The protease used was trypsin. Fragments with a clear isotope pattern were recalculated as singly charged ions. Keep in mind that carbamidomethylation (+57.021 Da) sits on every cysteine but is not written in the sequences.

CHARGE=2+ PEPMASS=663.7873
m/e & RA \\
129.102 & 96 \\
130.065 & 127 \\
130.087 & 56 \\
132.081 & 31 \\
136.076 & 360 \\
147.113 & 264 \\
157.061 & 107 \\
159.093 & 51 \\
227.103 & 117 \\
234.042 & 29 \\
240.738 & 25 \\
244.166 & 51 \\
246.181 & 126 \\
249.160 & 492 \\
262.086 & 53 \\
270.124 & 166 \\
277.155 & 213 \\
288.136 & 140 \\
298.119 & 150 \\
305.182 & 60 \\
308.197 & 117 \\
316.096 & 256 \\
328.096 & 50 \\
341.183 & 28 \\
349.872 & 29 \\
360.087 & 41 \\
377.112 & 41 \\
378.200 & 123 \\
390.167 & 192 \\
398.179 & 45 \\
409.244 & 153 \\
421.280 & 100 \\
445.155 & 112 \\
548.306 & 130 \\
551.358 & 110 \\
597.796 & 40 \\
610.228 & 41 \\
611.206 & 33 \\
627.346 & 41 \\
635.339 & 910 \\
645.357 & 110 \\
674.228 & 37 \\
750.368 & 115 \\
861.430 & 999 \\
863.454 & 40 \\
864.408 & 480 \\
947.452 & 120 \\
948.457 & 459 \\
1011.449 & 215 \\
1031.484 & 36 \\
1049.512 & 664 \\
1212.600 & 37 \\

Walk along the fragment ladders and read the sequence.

Precursor: m/z 663.7873; charge: 2+; neutral mass: 1325.560 Da.

Take water plus a proton (19.018) as the start and read the y series from the C-terminus:
y1 147.113: +128.095 = K
y2 246.181: +99.068 = V
y3 409.244: +163.063 = Y
y5 635.339: +226.095 = a gap that may be E + P (this step gives no order)
y6 750.368: +115.029 = D
y7 864.408: +114.040 = N
y8 1011.449: +147.041 = M(+15.99)
Difference between MH+ and the last y ion: 315.12 = a gap that may be E + W (this step gives no order)

These steps get as far as <315.12>M[+15.9949]ND<226.095>YVK, leaving the gaps open.

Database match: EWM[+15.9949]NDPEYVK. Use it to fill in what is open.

EW weighs 315.122, for the gap of 315.12.
PE weighs 226.095, for the gap of 226.095.
Calculated mass 1325.560 Da; observed 1325.560 Da.

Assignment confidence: 99%
What each peak is: [(635.34, "y5"), (864.41, "y7"), (136.08, "Y immonium"), (147.11, "y1"), (1011.45, "y8"), (390.17, "int. PEY"), (409.24, "y3"), (298.12, "b2-H2O"), (288.14, "a2"), (246.18, "y2"), (947.45, "y8-CH4SO"), (750.37, "y6"), (445.16, "b3-H2O"), (129.10, "y1-H2O"), (130.09, "y1-NH3"), (159.09, "W immonium"), (377.11, "int. M[+15.9949]ND"), (674.23, "b5-H2O")]